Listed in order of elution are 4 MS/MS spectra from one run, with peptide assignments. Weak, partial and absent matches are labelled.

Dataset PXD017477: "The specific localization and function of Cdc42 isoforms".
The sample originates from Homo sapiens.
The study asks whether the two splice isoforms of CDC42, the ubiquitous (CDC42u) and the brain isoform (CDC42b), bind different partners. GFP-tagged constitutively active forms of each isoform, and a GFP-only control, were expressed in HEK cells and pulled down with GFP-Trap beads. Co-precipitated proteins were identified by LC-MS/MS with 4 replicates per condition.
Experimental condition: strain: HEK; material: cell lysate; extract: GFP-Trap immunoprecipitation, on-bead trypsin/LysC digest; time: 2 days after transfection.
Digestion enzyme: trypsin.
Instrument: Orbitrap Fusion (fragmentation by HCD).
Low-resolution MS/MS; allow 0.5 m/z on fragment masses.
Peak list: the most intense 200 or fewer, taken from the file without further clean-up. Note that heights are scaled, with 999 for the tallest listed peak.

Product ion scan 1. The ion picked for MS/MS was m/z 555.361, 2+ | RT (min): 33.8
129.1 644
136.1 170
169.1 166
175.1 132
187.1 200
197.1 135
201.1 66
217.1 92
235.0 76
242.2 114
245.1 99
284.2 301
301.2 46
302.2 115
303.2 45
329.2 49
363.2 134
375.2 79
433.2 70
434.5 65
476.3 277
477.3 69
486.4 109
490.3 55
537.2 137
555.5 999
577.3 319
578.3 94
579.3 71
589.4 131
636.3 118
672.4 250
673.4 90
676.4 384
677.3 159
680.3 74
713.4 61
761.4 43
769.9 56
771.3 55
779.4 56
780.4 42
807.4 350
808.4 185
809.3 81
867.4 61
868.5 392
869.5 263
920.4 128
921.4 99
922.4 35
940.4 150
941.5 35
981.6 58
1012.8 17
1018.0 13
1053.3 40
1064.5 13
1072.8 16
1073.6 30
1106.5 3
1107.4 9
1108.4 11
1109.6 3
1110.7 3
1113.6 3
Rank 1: KLNIGPAIRK (favoured)
Peak identities:
y8	868.5
y9	981.6
b2	242.2
b8	807.4
y1-18	129.1
b7-18	676.4
b8+i	808.4
y8+i	869.5

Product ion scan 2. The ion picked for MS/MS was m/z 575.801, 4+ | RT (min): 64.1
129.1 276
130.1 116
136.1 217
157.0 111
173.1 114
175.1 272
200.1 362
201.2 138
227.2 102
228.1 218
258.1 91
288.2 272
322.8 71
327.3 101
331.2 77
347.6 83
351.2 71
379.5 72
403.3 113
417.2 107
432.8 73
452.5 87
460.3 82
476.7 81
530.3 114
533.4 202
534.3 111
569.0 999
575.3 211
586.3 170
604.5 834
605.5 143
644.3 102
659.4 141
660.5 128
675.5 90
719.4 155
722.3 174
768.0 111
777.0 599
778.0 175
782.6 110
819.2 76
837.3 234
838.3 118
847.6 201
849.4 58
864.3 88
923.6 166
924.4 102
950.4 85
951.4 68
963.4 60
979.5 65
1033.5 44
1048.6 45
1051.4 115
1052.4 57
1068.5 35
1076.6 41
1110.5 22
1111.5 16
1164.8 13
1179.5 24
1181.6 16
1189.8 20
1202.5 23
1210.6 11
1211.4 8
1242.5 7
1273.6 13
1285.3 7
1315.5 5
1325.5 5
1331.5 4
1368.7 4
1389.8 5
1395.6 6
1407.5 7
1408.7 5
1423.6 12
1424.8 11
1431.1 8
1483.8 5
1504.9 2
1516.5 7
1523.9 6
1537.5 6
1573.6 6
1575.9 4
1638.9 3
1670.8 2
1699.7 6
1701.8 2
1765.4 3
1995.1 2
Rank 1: NLVQCGDFPHLLVYGPSGAGKK (probable)
Protein match: Replication factor C subunit 3 (RFC3, P40938)
Peak identities:
y4	403.3
y5	460.3
y7	644.3
y7^2	322.8
y8^2	351.2
y9	864.3
y9^2	432.8
y10	963.4
y11	1076.6
y12	1189.8
y18^2	923.6
b2	228.1
b3	327.3
y1-18	129.1
y2-17	258.1
y12-18^2	586.3
y15-18^2	777.0
b21-18^2	1068.5
a2	200.1
a8	849.4
imm Y	136.1

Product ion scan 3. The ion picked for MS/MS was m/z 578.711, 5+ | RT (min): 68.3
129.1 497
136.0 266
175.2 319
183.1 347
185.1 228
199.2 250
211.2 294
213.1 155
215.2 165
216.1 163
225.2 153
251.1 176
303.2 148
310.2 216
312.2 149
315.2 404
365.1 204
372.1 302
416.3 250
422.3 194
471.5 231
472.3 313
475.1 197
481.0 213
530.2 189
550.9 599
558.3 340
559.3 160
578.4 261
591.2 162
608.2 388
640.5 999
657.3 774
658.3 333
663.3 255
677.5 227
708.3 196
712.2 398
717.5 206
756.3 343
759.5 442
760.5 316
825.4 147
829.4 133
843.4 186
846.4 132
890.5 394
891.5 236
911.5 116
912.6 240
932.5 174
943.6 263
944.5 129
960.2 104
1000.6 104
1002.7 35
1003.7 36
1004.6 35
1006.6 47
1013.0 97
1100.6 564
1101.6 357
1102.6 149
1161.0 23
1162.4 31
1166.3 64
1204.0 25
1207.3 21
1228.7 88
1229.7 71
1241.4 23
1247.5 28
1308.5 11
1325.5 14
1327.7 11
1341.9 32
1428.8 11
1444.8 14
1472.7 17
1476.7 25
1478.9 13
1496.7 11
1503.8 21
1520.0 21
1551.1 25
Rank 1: YAHWVVSQPPDMHLKPLMTELLKR (secure)
Modifications: none; Protein match: Transportin-2 (TNPO2, O14787)
Peak identities:
y1	175.2
y2	303.2
y3	416.3
y6	759.5
y7	890.5
y8	1003.7
y9	1100.6
y9^2	550.9
y10	1228.7
y11	1341.9
y12	1478.9
y15^2	911.5
y15^3	608.2
y16^2	960.2
y18^3	712.2
b3	372.1
b4	558.3
b5	657.3
b6	756.3
b7	843.4
b7^2	422.3
b17^2	1000.6
a4	530.2
b7-18 or b21^3	825.4
imm Y	136.0
b4+i	559.3
y7+i	891.5
y9+i	1101.6
y10+i	1229.7

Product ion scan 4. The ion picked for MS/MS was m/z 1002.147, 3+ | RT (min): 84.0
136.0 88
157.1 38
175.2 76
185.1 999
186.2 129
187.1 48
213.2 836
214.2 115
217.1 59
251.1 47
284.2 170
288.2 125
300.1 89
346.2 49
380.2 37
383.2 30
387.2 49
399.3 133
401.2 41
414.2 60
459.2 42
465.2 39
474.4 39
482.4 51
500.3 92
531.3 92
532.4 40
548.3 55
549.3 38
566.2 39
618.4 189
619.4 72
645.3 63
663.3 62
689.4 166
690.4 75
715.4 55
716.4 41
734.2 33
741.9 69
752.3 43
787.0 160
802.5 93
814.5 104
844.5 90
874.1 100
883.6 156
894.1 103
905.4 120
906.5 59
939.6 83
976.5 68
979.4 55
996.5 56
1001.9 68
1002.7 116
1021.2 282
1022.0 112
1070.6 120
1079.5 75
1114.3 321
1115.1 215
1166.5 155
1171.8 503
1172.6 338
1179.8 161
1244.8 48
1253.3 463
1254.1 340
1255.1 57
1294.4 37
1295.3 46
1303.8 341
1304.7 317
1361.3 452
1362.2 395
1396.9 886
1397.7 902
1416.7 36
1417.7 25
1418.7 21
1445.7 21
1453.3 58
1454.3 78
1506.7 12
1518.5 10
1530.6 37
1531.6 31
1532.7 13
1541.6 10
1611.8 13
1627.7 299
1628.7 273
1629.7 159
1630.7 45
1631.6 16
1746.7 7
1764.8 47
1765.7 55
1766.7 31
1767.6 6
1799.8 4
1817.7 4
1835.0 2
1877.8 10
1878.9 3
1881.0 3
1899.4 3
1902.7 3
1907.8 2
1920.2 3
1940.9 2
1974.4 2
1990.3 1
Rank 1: VLADTYDSVYLHPNSYSCACLASGSVLR (probable)
Protein match: Protein deacetylase HDAC6 (HDAC6, Q9UBN7)
Peak identities:
y1	175.2
y2	288.2
y3	387.2
y4	474.4
y5	531.3
y6	618.4
y7	689.4
y8	802.5
y9	905.4
y10	976.5
y11	1079.5
y12	1166.5
y14	1416.7
y15	1530.6
y16	1627.7
y16^2	814.5
y17	1764.8
y18	1877.8
y18^2	939.6
y19^2	1021.2
y20^2	1070.6
y21^2	1114.3
y22^2	1171.8
y23^2	1253.3
y24^2	1303.8
y25^2	1361.3
y26^2	1396.9
y27^2	1453.3
b2	213.2
b3	284.2
b4	399.3
b5	500.3
b6	663.3
y1-18	157.1
y17-18^2	874.1
b5-18	482.4
b6-18	645.3
a2	185.1
imm Y	136.0
y5+i	532.4
y6+i	619.4
y7+i	690.4
y9+i	906.5
y14+i	1417.7
y15+i	1531.6
y16+i	1628.7
y17+i	1765.7
y18+i	1878.9